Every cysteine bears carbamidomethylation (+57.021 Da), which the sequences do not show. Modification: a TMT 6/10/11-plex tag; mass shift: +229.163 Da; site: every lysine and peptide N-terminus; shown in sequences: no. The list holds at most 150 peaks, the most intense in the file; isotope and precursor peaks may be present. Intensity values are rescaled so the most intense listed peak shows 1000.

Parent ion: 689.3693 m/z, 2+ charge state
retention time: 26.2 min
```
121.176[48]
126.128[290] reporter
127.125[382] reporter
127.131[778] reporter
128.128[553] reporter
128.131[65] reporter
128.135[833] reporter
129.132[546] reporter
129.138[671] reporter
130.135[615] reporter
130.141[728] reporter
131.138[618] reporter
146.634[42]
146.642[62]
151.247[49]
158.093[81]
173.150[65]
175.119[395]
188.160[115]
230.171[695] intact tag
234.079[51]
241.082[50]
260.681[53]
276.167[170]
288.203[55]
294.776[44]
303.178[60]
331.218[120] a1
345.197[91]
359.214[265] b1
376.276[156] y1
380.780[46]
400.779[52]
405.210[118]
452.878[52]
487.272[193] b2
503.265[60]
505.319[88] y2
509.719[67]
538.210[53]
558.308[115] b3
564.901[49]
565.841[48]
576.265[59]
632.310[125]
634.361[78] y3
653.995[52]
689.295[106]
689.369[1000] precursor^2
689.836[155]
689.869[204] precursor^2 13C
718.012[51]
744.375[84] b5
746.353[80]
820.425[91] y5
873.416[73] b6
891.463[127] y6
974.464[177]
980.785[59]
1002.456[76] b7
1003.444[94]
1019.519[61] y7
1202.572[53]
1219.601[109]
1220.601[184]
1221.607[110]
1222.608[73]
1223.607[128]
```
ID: EQAGEEEK
How sure: high
Close rivals: -
Mods: only the fixed ones
Formula: C52[13C]8H98N12[15N]2O22
Intensity explained: 73%
Backbone bonds with an ion: 6 of 7
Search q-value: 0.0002
Further peaks fit a co-eluting peptide: GSEENLDETR, 2+, precursor 689.84. Ions: y1 175.119, y2 276.167, y3 405.210, b3 503.265, b4 632.310, b5 746.353, b7 974.464

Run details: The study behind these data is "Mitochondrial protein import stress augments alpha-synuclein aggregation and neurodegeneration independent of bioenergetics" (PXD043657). Sample organism: Mus musculus. Sample conditions: material: spinal cord, Triton X-100 insoluble fraction; extract: 0.5% Triton X-100 insoluble fraction. Proteolytic enzyme: trypsin. These spectra were measured on Orbitrap Fusion Lumos.